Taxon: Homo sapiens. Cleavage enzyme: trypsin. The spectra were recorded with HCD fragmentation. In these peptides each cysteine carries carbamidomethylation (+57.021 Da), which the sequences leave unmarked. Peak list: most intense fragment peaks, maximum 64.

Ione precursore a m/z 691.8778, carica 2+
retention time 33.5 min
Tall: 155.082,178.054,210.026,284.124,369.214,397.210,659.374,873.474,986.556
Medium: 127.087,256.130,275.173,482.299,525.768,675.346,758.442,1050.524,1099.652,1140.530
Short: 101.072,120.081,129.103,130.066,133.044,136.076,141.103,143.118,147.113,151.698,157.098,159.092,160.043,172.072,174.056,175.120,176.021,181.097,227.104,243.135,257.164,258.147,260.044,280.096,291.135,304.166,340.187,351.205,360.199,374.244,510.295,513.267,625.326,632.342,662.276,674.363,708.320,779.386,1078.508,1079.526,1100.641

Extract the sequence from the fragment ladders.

Converting the precursor at m/z 691.8778 (2+) to neutral mass gives 1381.741 Da.

The y-ion series, read from the C-terminus, with a start of 19.018 (water plus a proton):
y1 147.113: +128.095 = K
y2 275.173: +128.060 = Q
y3 374.244: +99.071 = V
y 659.374: +285.130 = a gap consistent with E + R, or V + W
y 758.442: +99.068 = V
y 873.474: +115.032 = D
y 986.556: +113.082 = L/I
y 1099.652: +113.096 = L/I
Between the last y ion and the whole peptide (MH+): 283.10 = a stretch that the mass alone does not identify

Reading from the N-terminal end, the b series starts at a proton (1.007):
b2 155.082: +154.075 = a gap consistent with G + P
b3 284.124: +129.042 = E
b4 397.210: +113.086 = L/I
b5 510.295: +113.085 = L/I
b6 625.326: +115.031 = D

Reading, N- to C-terminus: {154.075}ELLDV{285.130}VQK (unresolved stretches are given as masses). L stands for leucine or isoleucine, which have the same mass.

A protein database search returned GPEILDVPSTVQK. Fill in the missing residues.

154.075 = GP (calculated 154.074)
285.130 = PST (calculated 285.132)
Calculated mass 1381.745 Da; observed 1381.741 Da.

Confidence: 99%
Fragment ions: 147.113 y1 +K | 275.173 y2 +Q | 374.244 y3 +V | 659.374 y6 +PST | 758.442 y7 +V | 873.474 y8 +D | 986.556 y9 +L | 1099.652 y10 +I | 155.082 b2 +GP | 284.124 b3 +E | 397.210 b4 +I | 510.295 b5 +L | 625.326 b6 +D | 129.103 y1-H2O | 257.164 y2-H2O | 258.147 y2-NH3 | 127.087 a2 | 256.130 a3 | 369.214 a4 | 482.299 a5 | 227.104 internal PE | 243.135 internal EI | 340.187 internal PEI | 513.267 internal PSTVQ | 101.072 immonium Q